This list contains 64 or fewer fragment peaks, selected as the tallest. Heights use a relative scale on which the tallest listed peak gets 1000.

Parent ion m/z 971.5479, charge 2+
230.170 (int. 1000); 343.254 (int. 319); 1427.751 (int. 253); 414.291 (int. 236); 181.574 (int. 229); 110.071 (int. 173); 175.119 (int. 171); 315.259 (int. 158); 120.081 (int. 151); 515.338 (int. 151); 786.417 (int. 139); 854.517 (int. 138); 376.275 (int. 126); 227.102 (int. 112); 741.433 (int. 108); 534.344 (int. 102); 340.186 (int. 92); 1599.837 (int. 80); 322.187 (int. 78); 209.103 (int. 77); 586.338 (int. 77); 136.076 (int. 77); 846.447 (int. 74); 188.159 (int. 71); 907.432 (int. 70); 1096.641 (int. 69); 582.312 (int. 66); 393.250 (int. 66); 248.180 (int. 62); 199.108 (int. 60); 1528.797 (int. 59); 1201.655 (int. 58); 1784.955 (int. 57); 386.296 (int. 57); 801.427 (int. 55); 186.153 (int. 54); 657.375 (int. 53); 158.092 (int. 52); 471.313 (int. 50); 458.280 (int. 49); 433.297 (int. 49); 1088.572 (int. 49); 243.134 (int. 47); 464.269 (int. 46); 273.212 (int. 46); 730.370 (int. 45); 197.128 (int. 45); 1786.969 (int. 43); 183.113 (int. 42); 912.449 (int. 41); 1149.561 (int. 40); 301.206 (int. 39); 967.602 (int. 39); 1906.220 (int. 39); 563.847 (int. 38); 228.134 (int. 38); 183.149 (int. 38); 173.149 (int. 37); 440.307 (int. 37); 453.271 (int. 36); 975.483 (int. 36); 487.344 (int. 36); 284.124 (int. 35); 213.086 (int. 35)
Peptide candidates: {"[TMT6plex]-LATPELLEMAQVLER": "99%"}
Mods: a TMT 6/10/11-plex tag on the N-terminus
Chemical formula: C83[13C]4H149N20[15N]O26S
Calculated mass: 1941.0808 Da
Error: +0.2 ppm
Backbone bonds with an ion: 8 of 14
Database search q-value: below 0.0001
Observed mass: 1941.081 Da
Explained peaks:
158.092	y1-NH3
175.119	y1
230.170	intact tag
315.259	a1
340.186	int(PEL)
343.254	b1
386.296	a2
414.291	b2
453.271	int(PELL)
487.344	a3
515.338	b3
582.312	int(PELLE)
741.433	b5
846.447	y7
854.517	b6
967.602	b7
975.483	y8
1088.572	y9
1096.641	b8
1201.655	y10
1427.751	y12
1528.797	y13
1599.837	y14

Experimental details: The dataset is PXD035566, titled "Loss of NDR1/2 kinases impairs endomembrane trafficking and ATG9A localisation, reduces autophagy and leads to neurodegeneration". Sample organism: Mus musculus. Protein cleavage by trypsin. Instrument: Orbitrap Eclipse (fragmentation by HCD).